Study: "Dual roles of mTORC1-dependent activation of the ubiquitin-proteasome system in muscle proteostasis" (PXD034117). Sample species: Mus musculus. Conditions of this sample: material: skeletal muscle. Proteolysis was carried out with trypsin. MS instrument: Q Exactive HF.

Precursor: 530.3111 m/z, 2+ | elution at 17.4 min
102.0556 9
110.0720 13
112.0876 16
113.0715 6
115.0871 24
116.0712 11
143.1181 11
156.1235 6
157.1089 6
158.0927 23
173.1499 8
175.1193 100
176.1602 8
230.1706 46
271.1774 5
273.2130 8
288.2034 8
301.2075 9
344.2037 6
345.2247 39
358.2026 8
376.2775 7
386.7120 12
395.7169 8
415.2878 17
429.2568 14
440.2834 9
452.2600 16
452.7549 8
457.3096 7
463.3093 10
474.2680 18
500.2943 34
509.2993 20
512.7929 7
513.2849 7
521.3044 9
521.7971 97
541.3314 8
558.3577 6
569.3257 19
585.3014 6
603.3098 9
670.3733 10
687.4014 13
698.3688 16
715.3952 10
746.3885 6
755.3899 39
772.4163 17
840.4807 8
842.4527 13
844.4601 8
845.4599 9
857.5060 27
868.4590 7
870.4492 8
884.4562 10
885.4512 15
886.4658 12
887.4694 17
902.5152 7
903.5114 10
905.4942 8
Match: [TMT6plex]-AREEGIR - 98%
Molecular formula: C41[13C]4H79N14[15N]O14; Calculated monoisotopic mass: 1058.6035 Da; Precursor mass error: +3.9 ppm; Bonds covered: 6 of 6; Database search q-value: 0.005; Neutral mass: 1058.608 Da; Order not shown by the fragments: none
Annotation:
102.0556 9 Imm-E
110.0720 13 unknown
112.0876 16 Imm-R-NH3
113.0715 6 unknown
115.0871 24 unknown
116.0712 11 unknown
143.1181 11 unknown
156.1235 6 unknown
157.1089 6 y1-H2O
158.0927 23 y1-NH3
173.1499 8 unknown
175.1193 100 y1
176.1602 8 unknown
230.1706 46 whole tag
271.1774 5 y2-NH3
273.2130 8 a1
288.2034 8 y2
301.2075 9 b1
344.2037 6 unknown
345.2247 39 y3
358.2026 8 b4^2
376.2775 7 unknown
386.7120 12 b5^2
395.7169 8 unknown
415.2878 17 unknown
429.2568 14 unknown
440.2834 9 b2-NH3
452.2600 16 unknown
452.7549 8 unknown
457.3096 7 b2
463.3093 10 unknown
474.2680 18 y4
500.2943 34 unknown
509.2993 20 unknown
512.7929 7 unknown
513.2849 7 unknown
521.3044 9 prec-H2O^2
521.7971 97 prec-NH3^2
541.3314 8 unknown
558.3577 6 a3
569.3257 19 b3-NH3
585.3014 6 y5-H2O
603.3098 9 y5
670.3733 10 unknown
687.4014 13 a4
698.3688 16 b4-NH3
715.3952 10 b4
746.3885 6 unknown
755.3899 39 b5-NH3
772.4163 17 b5
840.4807 8 unknown
842.4527 13 unknown
844.4601 8 unknown
845.4599 9 unknown
857.5060 27 unknown
868.4590 7 unknown
870.4492 8 unknown
884.4562 10 unknown
885.4512 15 unknown
886.4658 12 unknown
887.4694 17 unknown
902.5152 7 unknown
903.5114 10 unknown
905.4942 8 unknown